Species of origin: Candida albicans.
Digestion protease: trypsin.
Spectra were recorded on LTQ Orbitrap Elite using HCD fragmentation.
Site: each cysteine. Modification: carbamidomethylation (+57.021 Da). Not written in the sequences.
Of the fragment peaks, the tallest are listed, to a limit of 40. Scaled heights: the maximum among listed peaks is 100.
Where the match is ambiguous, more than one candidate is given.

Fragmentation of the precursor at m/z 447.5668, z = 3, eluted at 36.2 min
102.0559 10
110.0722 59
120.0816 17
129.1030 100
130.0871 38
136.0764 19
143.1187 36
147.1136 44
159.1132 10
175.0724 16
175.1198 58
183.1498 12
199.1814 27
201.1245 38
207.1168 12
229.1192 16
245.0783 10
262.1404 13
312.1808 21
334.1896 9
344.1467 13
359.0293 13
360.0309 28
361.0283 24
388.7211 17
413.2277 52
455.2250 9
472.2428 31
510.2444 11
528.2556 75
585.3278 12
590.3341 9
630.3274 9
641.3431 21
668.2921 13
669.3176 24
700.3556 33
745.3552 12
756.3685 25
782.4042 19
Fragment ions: 102.0559 is immonium E, 110.0722 is immonium H, 175.1198 is y1+, 201.1245 is internal VE-CO, 207.1168 is y3++, 229.1192 is internal VE, 245.0783 is internal ED, 312.1808 is y2+, 344.1467 is internal VED, 413.2277 is y3+, 472.2428 is b4+, 510.2444 is y4-H2O+, 528.2556 is y4+, 585.3278 is b5+, 641.3431 is y5+, 700.3556 is b6+, 756.3685 is y6+
Best hit: KVEDIDIDTHR (0.99)
Elemental formula: C56H93N17O21
Monoisotopic mass: 1339.6732 Da
Error: +4.0 ppm
Explained intensity: 49%
Cleavages seen: 7 of 10
Species: Candida albicans
Stretches of unproven order: K1-D4